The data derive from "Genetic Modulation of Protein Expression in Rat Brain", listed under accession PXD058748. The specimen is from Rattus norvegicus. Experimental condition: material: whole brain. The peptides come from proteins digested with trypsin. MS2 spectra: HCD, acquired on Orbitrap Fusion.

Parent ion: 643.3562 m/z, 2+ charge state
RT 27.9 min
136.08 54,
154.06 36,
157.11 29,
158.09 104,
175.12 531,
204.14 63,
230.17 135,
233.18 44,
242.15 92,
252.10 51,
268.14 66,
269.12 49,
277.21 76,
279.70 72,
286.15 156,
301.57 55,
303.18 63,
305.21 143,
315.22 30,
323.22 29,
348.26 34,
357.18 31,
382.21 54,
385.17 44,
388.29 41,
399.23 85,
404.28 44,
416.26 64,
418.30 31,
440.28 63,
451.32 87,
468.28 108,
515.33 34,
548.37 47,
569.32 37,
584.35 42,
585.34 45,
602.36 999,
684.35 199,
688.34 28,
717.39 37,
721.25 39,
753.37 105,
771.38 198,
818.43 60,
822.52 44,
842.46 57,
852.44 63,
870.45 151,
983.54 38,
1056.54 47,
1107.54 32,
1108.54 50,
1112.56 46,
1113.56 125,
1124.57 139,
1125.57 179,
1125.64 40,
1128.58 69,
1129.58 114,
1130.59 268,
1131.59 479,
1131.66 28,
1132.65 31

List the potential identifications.
(tmtpro)-YTDSVLQR - almost certain, 99%

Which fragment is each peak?
y5+ 602.36
y1+ 175.12
b3+ 684.35
b4+ 771.38
y2-NH3+ 286.15
b5+ 870.45
intact tag 305.21
b1+ 468.28
b4-H2O+ 753.37
y1-NH3+ 158.09
int. LQ 242.15
y3-NH3+ 399.23
y3+ 416.26
b5-H2O+ 852.44
a1+ 440.28
y2+ 303.18
y7+ 818.43
a5+ 842.46
immonium Y 136.08
y5-NH3+ 585.34
y5-H2O+ 584.35
b6+ 983.54
y6+ 717.39
b2+ 569.32
y4+ 515.33
y1-H2O+ 157.11

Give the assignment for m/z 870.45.
The m/z 870.45 peak is b5+, meaning the first 5 residues (YTDSV), charge 1+.

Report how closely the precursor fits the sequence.
The expected m/z is 643.3572, making the error -1.6 ppm.

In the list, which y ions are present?
y1, y2, y3, y4, y5, y6 and y7.